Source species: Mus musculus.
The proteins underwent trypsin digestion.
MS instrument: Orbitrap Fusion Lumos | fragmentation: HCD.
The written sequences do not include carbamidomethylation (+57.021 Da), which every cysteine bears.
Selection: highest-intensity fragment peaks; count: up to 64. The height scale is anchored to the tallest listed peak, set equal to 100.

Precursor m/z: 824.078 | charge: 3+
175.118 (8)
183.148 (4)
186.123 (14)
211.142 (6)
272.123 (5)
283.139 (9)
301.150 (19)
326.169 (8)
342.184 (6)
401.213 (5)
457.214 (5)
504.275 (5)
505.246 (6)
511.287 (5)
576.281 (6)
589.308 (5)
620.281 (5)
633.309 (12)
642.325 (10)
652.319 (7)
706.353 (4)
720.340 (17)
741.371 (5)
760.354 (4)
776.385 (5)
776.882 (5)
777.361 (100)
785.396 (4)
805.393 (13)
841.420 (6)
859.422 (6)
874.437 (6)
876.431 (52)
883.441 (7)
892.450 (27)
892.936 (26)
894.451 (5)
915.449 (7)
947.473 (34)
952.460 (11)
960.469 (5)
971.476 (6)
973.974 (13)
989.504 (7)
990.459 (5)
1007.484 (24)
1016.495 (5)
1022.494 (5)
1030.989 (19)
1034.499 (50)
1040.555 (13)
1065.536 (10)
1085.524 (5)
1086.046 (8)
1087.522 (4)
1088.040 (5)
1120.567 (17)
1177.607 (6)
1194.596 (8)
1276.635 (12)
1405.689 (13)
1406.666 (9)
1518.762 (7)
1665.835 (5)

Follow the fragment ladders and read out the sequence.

A precursor at m/z 824.078 with charge 3+ means a neutral mass of 2469.212 Da.

In the y series, reading runs from the C-terminus and begins at water plus a proton (19.018):
y1 175.118: +156.100 = R
y? 576.281: +401.163 = an unread stretch
y? 633.309: +57.028 = G
y? 720.340: +87.031 = S
y? 777.361: +57.021 = G
y? 876.431: +99.070 = V
y? 947.473: +71.042 = A
y? 1034.499: +87.026 = S
y? 1276.635: +242.136 = possibly E + L/I, or K + N (order not shown)
y? 1405.689: +129.054 = E
y? 1518.762: +113.073 = L/I
y? 1665.835: +147.073 = F
MH+ minus the last y ion: 804.38 = an unread stretch

b series from the N-terminal end, starting value H+ (1.007):
b2 186.123: +185.116 = possibly G + K (order not shown)
b3 301.150: +115.027 = D
b5 511.287: +210.137 = possibly L/I + P (order not shown)
b6 642.325: +131.038 = M
b7 805.393: +163.068 = Y
b8 952.460: +147.067 = F
b9 1065.536: +113.076 = L/I
b10 1194.596: +129.060 = E

Sequence with mass gaps: [185.116 Da]D[210.137 Da]MYFLE[242.136 Da]SAVGSG[401.163 Da]R. Leu and Ile weigh the same, so both are written L.

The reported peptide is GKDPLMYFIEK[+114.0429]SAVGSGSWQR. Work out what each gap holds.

185.116: GK, 185.116 by calculation
210.137: PL, 210.137 by calculation
242.136: K[+114.0429], 242.138 by calculation
401.163: SWQ, 401.170 by calculation
Calculated mass 2469.211 Da; observed 2469.212 Da.

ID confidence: confident, 99%
Ion assignments: y1 at 175.12 | internal-PL-CO at 183.15 | b2 at 186.12 | internal-PL at 211.14 | b3-H2O at 283.14 | b3 at 301.15 | internal-DPL at 326.17 | internal-PLM at 342.18 | internal-K[+114.0429]SA at 401.21 | internal-DPLM at 457.21 | internal-PLMY at 505.25 | b5 at 511.29 | y4 at 576.28 | y5 at 633.31 | b6 at 642.33 | internal-PLMYF at 652.32 | y6 at 720.34 | y7 at 777.36 | b7 at 805.39 | y8 at 876.43 | y9 at 947.47 | b8 at 952.46 | y16-H2O(2+) at 971.48 | y10-H2O at 1016.50 | y10 at 1034.50 | b9 at 1065.54 | y18(2+) at 1085.52 | b10 at 1194.60 | y11 at 1276.64 | y12 at 1405.69 | y13 at 1518.76 | y14 at 1665.84